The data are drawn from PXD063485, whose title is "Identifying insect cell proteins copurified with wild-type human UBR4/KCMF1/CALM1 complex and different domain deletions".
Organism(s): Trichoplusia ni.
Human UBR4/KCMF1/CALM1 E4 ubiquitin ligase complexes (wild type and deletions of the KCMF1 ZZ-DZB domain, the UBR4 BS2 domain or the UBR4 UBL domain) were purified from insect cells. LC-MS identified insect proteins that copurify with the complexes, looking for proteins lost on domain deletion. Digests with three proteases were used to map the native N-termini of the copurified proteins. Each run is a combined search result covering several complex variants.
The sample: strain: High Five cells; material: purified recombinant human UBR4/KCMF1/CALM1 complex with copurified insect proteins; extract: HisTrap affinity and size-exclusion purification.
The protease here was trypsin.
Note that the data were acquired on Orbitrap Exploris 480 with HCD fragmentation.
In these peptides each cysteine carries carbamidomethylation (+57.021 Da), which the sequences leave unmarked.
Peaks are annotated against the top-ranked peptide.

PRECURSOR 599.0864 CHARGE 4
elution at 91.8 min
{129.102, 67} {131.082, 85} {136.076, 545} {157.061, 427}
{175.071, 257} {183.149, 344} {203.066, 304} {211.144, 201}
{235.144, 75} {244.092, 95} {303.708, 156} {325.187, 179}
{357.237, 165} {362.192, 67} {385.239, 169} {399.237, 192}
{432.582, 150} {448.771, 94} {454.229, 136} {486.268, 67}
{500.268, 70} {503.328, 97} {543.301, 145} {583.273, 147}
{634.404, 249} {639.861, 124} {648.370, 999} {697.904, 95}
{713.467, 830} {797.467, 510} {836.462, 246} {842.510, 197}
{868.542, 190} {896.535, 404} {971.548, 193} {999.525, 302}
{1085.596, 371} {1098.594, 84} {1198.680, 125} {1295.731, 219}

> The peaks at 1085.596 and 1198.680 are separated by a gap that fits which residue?
Difference 113.084, in line with leucine or isoleucine (L/I) (residue mass 113.084).

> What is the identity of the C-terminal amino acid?
Lysine [K].

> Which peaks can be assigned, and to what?
503.328 = y4, 713.467 = y6 +PL, 357.237 = y6++, 842.510 = y7 +E, 971.548 = y8 +E, 1085.596 = y9 +N, 543.301 = y9++, 1198.680 = y10 +L, 1295.731 = y11 +P, 648.370 = y11++, 432.582 = y11+++, 697.904 = y12++ +V, 203.066 = b2 +SD, 362.192 = b7++, 836.462 = b8 +I, 999.525 = b9 +Y, 500.268 = b9++, 1098.594 = b10 +V, 129.102 = y1-H2O, 639.861 = y11-NH3++, 175.071 = a2, 183.149 = int PL-CO, 211.144 = int PL, 244.092 = int NE, 325.187 = int PLN, 454.229 = int PLNE, 583.273 = int PLNEE, 634.404 = int PLRGPI, 136.076 = imm(Y)

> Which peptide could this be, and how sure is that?
1. SDPLRGPIYVPLNEEPLLRSK (99%)

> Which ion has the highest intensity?
For m/z 648.370, the assignment is y11++: the last 11 residues (PLNEEPLLRSK), charge 2+.

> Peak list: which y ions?
y4, y6, y7, y8, y9, y10, y11 and y12.

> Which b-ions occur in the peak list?
b2, b7, b8, b9 and b10.

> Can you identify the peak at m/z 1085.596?
m/z 1085.596 = y9; the last 9 residues (NEEPLLRSK), charge 1+.